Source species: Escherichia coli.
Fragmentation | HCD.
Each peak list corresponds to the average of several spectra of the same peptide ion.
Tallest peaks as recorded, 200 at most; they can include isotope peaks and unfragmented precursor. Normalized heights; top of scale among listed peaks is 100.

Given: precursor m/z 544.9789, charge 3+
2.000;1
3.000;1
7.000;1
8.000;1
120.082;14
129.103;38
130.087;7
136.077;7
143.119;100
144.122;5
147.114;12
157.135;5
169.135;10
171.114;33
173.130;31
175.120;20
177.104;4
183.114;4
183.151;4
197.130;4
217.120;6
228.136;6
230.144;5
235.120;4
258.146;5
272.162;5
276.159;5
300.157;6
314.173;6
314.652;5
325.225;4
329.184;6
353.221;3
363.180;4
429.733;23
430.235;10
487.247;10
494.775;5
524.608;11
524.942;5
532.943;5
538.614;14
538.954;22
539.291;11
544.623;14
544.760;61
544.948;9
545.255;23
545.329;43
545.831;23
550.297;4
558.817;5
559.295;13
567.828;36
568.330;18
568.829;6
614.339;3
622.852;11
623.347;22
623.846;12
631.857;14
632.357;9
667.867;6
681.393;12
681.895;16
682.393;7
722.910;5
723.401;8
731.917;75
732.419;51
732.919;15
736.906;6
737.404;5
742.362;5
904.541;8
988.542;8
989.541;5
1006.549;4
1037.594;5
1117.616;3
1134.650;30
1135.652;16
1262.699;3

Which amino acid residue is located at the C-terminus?
K (lysine).

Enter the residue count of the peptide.
Length: 14 residues.

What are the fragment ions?
147.114 y1; 276.159 y2; 559.295 y4; 1037.594 y8; 1134.650 y9; 567.828 y9++; 1262.699 y10; 631.857 y10++; 681.393 y11++; 731.917 y12++; 171.114 b2; 272.162 b3; 129.103 y1-H2O; 130.087 y1-NH3; 258.146 y2-H2O; 1117.616 y9-NH3; 558.817 y9-H2O++; 622.852 y10-H2O++; 623.347 y10-NH3++; 722.910 y12-H2O++; 723.401 y12-NH3++; 353.221 b4-H2O; 143.119 a2; 228.136 internal VQ; 329.184 internal TVQ; 144.122 a2 isotope; 568.330 y9++ isotope; 568.829 y9++ 2nd isotope; 623.846 y10-NH3++ isotope; 632.357 y10++ isotope; 681.895 y11++ isotope; 682.393 y11++ 2nd isotope; 732.419 y12++ isotope; 732.919 y12++ 2nd isotope; 1135.652 y9 isotope

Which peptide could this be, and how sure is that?
1) AVTVQPPRPKPWEK	99%

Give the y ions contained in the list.
y1, y2, y4, y8, y9, y10, y11 and y12.

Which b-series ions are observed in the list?
b2 and b3.

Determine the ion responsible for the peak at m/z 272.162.
Ion: b3. m/z: 272.162. Corresponds to the first 3 residues (AVT), charge 1+.